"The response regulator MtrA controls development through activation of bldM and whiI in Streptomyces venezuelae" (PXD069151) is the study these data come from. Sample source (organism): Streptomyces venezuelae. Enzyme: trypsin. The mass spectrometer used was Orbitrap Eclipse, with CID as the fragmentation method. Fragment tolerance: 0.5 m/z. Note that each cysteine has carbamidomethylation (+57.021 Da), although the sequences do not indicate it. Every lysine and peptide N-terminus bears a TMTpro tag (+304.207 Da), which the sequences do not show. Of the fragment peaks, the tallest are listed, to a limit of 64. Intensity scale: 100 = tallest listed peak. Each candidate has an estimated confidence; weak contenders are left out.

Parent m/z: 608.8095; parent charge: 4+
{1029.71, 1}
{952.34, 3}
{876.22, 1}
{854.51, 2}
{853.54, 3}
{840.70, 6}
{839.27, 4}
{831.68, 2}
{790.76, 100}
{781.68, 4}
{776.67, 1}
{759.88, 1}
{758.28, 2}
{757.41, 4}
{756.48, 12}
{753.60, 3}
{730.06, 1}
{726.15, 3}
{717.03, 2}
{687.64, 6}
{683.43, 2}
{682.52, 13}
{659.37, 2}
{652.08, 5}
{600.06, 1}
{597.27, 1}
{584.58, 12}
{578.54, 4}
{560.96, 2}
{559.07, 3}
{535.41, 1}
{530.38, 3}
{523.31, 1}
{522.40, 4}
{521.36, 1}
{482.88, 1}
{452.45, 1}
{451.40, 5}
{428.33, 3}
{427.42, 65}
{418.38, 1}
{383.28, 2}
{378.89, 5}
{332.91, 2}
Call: FTEAPDRLESEPPEFHAR
Conf.: secure, 99%
Mods: only the fixed ones | Monoisotopic mass: 2431.2093 Da | Organism: Streptomyces venezuelae | Precursor neutral mass: 2431.209 Da | Order not shown by the fragments: F1-E3, P5-E11, F15-R18
What each peak is:
  378.89 y6²⁺
  427.42 y7²⁺
  530.38 y4
  584.58 y15³⁺
  659.37 y5
  682.52 b3 or b9²⁺
  756.48 y6
  757.41 y6 isotope
  781.68 b11-H2O²⁺
  790.76 b11²⁺
  839.27 b12²⁺
  840.70 y14²⁺
  853.54 y7
  854.51 y7 isotope
  952.34 b14²⁺